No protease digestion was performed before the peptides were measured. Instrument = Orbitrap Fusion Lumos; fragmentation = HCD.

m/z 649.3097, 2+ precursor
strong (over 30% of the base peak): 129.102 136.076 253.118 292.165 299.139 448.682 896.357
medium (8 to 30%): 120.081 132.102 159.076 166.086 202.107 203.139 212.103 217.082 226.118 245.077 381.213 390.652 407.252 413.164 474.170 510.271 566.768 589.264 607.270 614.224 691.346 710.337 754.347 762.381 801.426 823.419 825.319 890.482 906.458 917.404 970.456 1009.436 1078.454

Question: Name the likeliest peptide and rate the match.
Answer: DEYKAFYKSF (99%)

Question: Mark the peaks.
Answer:
166.086	y1
253.118	y2
381.213	y3
691.346	y5
762.381	y6
890.482	y7
245.077	b2
607.270	b5
754.347	b6
917.404	b7
566.768	b9++
589.264	b5-H2O
217.082	a2
510.271	YKAF internal
120.081	immonium F
136.076	immonium Y

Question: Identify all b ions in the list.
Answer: b2, b5, b6, b7 and b9.